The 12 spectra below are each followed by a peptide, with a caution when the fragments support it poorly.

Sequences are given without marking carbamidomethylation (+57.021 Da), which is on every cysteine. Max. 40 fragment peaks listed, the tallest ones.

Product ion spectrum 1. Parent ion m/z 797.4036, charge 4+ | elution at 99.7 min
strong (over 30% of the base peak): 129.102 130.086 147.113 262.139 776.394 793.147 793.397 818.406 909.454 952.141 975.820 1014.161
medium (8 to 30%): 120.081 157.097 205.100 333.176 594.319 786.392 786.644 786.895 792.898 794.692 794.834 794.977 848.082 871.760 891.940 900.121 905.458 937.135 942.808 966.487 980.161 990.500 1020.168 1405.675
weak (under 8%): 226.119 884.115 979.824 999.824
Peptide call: TMQLNLSRSRWFDFPFTREEALQADK
Estimated confidence: 0.90
Annotated peaks:
147.113 y1
262.139 y2
333.176 y3
776.394 y13^2
942.808 y23^3
594.319 b10^2
818.406 b13^2
891.940 b14^2
848.082 b20^3
871.760 b21^3
909.454 b22^3
952.141 b23^3
975.820 b24^3
1014.161 b25^3
129.102 y1-18
130.086 y1-17
205.100 a2
792.898 precursor-18^4
793.147 precursor-17^4
120.081 imm F
793.397 precursor-17^4 isotope

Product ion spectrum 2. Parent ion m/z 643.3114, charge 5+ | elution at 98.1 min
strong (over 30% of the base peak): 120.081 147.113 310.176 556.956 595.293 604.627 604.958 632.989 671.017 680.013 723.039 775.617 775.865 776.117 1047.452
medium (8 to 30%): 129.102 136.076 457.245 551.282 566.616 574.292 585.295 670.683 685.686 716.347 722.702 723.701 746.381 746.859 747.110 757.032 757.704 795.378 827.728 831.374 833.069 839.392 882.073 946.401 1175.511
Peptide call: LDGMRGRGLFMRNFCIIQTDDMQFYK
Estimated confidence: 0.90
Annotated peaks:
147.113 y1
310.176 y2
457.245 y3
585.295 y4
716.347 y5
831.374 y6
946.401 y7
1047.452 y8
1175.511 y9
551.282 b14^3
604.627 b15^3
680.013 b17^3
722.702 b18^3
833.069 b21^3
129.102 y1-18
120.081 imm F
136.076 imm Y
723.039 b18^3 isotope

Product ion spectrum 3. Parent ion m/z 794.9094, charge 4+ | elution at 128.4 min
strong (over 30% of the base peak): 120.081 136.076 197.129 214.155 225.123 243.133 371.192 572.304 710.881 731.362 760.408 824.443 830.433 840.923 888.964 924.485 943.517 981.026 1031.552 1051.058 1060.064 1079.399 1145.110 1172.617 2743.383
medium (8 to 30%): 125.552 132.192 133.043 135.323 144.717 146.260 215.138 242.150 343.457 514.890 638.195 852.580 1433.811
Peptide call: LEQVSSDEGIGTLAENLLEALREHPDVNK
Estimated confidence: 0.90
Annotated peaks:
572.304 y5
710.881 y12^2
824.443 y14^2
888.964 y15^2
924.485 y16^2
981.026 y17^2
1031.552 y18^2
1060.064 y19^2
1145.110 y21^2
243.133 b2
371.192 b3
1051.058 y19-18^2
225.123 b2-18
215.138 a2

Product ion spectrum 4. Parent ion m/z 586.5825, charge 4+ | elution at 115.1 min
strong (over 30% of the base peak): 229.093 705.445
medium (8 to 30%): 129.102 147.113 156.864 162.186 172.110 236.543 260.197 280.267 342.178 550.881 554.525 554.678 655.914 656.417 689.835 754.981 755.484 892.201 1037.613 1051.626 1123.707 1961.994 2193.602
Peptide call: NNIYDNTVVLNRDVLLNILK
Estimated confidence: 0.90
Annotated peaks:
147.113 y1
260.197 y2
655.914 y11^2
705.445 y12^2
754.981 y13^2
229.093 b2
342.178 b3
129.102 y1-18
656.417 y11^2 isotope
755.484 y13^2 isotope

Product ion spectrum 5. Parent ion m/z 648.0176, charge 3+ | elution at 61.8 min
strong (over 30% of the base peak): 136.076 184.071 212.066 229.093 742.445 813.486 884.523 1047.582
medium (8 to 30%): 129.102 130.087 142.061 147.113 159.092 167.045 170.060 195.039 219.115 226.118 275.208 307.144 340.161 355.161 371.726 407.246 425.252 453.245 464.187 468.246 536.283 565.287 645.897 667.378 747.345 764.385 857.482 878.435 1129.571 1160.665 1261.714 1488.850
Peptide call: NNPQNITLYAAPEQIKK
Estimated confidence: 0.99
Annotated peaks:
147.113 y1
275.208 y2
742.445 y6
371.726 y6^2
813.486 y7
407.246 y7^2
884.523 y8
1047.582 y9
1160.665 y10
1261.714 y11
1488.850 y13
857.482 y15^2
229.093 b2
1129.571 b10
129.102 y1-18
130.087 y1-17
212.066 b2-17
878.435 b8-17
226.118 internal PQ
340.161 internal NPQ
355.161 internal PEQ
453.245 internal PQNI
468.246 internal PEQI
667.378 internal PQNITL
136.076 imm Y

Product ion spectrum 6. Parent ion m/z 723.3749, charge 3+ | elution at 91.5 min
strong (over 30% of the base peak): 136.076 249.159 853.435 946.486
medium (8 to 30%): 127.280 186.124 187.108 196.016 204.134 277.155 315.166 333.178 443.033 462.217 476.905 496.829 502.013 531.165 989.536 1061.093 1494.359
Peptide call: YISVVDNTMRPAFVLEEGK
Estimated confidence: 0.90
Annotated peaks:
204.134 y2
333.178 y3
462.217 y4
989.536 y9
853.435 y15^2
946.486 y17^2
277.155 b2
186.124 y2-18
187.108 y2-17
315.166 y3-18
249.159 a2
136.076 imm Y

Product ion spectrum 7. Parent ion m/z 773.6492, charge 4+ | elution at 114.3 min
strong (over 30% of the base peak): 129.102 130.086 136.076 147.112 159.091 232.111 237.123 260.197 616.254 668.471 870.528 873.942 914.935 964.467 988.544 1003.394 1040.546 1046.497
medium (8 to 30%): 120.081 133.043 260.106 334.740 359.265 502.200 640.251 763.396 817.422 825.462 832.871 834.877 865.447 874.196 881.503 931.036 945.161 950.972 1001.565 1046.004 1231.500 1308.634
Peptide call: CVDQHYAELDVLTRQVYMSDPLVVLK
Estimated confidence: 0.99
Annotated peaks:
147.112 y1
260.197 y2
359.265 y3
668.471 y6
334.740 y6^2
870.528 y8
1001.565 y9
881.503 y15^2
931.036 y16^2
988.544 y17^2
260.106 b2
640.251 b5
1003.394 b8
502.200 b8^2
1231.500 b10
616.254 b10^2
914.935 b15^2
964.467 b16^2
1046.004 b17^2
129.102 y1-18
130.086 y1-17
133.043 a1
232.111 a2
136.076 imm Y
1046.497 b17^2 isotope

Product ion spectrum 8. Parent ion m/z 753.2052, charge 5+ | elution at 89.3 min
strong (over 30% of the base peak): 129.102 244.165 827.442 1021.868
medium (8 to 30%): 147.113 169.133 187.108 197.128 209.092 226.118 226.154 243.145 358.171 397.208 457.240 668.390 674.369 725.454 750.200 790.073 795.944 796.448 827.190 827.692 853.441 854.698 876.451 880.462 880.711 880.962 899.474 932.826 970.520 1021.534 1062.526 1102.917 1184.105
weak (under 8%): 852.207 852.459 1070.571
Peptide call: NKDVPVEALTTVKPYCNEIHAQAQLWLKRDPK
Estimated confidence: 0.90
Annotated peaks:
147.113 y1
244.165 y2
795.944 y13^2
1184.105 y19^2
932.826 y23^3
970.520 y24^3
243.145 b2
358.171 b3
457.240 b4
853.441 b8
129.102 y1-18
226.154 y2-18
226.118 b2-17
397.208 internal PVEA
796.448 y13^2 isotope

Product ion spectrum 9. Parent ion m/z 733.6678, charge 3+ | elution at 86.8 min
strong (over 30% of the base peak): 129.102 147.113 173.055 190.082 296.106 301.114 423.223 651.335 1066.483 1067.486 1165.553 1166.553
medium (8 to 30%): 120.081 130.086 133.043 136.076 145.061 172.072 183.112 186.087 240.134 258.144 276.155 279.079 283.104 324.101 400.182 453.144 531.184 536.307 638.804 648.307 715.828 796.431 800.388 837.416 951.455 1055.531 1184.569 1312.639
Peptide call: CYEFTSVQECVEHAAQLK
Estimated confidence: 0.90
Annotated peaks:
147.113 y1
796.431 y7
1055.531 y9
1184.569 y10
1312.639 y11
800.388 y14^2
324.101 b2
453.144 b3
129.102 y1-18
130.086 y1-17
1166.553 y10-18
648.307 y11-17^2
133.043 a1
296.106 a2
120.081 imm F
136.076 imm Y

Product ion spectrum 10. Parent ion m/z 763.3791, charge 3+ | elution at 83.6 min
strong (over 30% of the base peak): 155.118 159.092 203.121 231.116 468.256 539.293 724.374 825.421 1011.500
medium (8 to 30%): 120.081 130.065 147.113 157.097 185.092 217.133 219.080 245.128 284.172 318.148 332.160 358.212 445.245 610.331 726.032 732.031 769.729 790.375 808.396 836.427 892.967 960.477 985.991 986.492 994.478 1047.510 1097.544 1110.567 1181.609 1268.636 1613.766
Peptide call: VMSPFLSNGSSAVWTNAAPSHK
Estimated confidence: 0.99
Annotated peaks:
147.113 y1
284.172 y2
468.256 y4
539.293 y5
610.331 y6
724.374 y7
825.421 y8
1011.500 y9
1110.567 y10
1181.609 y11
1268.636 y12
1613.766 y16
985.991 y19^2
231.116 b2
318.148 b3
808.396 y8-17
994.478 y9-17
203.121 a2
157.097 internal SP-28
185.092 internal SP
217.133 internal PF-28
219.080 internal MS
245.128 internal PF
332.160 internal SPF
358.212 internal PFL
445.245 internal SPFL
120.081 imm F
159.092 imm W
986.492 y19^2 isotope

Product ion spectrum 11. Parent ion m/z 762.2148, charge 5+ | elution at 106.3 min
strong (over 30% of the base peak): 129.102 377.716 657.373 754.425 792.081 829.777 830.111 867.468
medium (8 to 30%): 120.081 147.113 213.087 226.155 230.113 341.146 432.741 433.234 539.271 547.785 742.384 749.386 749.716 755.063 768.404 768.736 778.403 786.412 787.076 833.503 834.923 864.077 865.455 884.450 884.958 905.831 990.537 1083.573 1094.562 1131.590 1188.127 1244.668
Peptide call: KPPPYLRNLSSDDANVLVWHALLLPDQPPYHLK
Estimated confidence: 0.90
Annotated peaks:
147.113 y1
657.373 y5
754.425 y6
377.716 y6^2
1094.562 y9
547.785 y9^2
226.155 b2
742.384 b13^2
834.923 b15^2
884.450 b16^2
990.537 b18^2
1083.573 b19^2
768.404 b20^3
792.081 b21^3
829.777 b22^3
867.468 b23^3
129.102 y1-18
865.455 y7-17
433.234 y7-17^2
539.271 y9-17^2
213.087 internal PD
341.146 internal PDQ
768.736 b20^3 isotope
830.111 b22^3 isotope
884.958 b16^2 isotope

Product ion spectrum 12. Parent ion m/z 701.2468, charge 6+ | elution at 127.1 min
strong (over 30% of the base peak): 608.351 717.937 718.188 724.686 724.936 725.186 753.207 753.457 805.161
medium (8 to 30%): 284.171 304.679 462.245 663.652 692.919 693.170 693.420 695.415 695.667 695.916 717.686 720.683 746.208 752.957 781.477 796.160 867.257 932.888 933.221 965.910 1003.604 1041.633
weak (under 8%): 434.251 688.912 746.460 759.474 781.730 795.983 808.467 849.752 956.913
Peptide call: FLSRPALPFILRLLRGLAIQHPGTQVLIGTDSIPNLHK
Estimated confidence: 0.60
Annotated peaks:
284.171 y2
608.351 y5
304.679 y5^2
808.467 y7
462.245 y8^2
759.474 b20^3
805.161 b21^3
932.888 b25^3
965.910 b26^3
1003.604 b27^3
933.221 b25^3 isotope

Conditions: Protein cleavage by trypsin. Measured on Orbitrap Exploris 480 (HCD).